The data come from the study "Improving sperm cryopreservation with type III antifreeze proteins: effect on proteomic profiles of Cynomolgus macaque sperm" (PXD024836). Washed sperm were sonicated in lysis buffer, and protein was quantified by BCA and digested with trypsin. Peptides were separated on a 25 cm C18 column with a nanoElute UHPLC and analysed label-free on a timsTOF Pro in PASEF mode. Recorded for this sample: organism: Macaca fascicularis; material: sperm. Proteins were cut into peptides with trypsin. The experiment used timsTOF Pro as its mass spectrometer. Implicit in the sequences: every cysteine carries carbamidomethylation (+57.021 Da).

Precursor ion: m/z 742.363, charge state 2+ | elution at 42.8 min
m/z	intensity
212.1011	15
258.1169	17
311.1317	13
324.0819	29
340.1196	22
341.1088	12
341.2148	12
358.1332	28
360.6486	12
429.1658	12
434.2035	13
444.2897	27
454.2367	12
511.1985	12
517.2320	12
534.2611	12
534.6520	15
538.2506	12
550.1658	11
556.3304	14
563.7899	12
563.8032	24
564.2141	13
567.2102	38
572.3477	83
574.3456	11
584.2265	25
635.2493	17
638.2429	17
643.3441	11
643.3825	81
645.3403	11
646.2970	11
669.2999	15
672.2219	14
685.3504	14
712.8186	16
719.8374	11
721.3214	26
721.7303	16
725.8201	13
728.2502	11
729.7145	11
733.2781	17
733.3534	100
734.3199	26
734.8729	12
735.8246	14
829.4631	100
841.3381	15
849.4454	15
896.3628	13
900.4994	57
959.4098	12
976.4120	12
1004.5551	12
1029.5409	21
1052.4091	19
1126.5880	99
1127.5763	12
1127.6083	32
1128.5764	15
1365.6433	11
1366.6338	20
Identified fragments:
- y4, 444.2897
- y5 +Q, 572.3477
- y6 +A, 643.3825
- y7 +W, 829.4631
- y8 +A, 900.4994
- y9 +E, 1029.5409
- y10 +P, 1126.5880
- y10(2+), 563.8032
- b3 +QDN, 358.1332
- b5 +PE, 584.2265
- b7 +AW, 841.3381
- b3-H2O, 340.1196
- b3-NH3, 341.1088
- b6-NH3, 638.2429
- precursor-H2O(2+), 733.3534
- internal NP, 212.1011
Best hit: QDNPEAWAQGIVR, firm
Modifications: none
Theoretical neutral mass: 1482.7215 Da
Intensity explained: 50%
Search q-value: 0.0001
Cleavage: one end was not made by the enzyme
Order taken from the database: Q1-N3, G10-R13